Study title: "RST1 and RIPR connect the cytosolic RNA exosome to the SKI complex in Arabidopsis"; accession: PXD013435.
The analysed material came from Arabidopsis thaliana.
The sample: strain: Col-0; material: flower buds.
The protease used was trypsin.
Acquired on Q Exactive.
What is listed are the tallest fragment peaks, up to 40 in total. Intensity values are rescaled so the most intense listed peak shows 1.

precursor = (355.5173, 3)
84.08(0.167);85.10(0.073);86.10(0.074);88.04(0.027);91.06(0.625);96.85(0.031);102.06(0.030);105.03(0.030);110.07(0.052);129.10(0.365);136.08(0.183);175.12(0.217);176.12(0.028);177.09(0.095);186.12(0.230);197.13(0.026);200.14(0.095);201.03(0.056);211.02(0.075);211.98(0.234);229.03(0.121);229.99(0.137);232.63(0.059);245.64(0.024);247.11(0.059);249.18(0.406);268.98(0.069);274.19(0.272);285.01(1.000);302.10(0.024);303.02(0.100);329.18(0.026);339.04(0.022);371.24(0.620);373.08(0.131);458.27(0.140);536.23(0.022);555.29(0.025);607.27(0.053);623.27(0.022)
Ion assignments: 84.08: immonium K-NH3, 88.04: immonium D, 102.06: immonium E, 136.08: immonium Y, 175.12: y1, 176.12: y1 M+1, 186.12: y3++, 200.14: b2, 274.19: y2, 329.18: b3, 371.24: y3, 458.27: y4, 536.23: internal KEYD, 555.29: y5-H2O, 607.27: b5
Best hit: AKEYDSPVR
Assignment confidence: secure, 99%
Mods: none
Chemical formula: C46H73N13O16
Theoretical neutral mass: 1063.5298 Da
Explained intensity: 35%
Backbone bonds with an ion: 6 of 8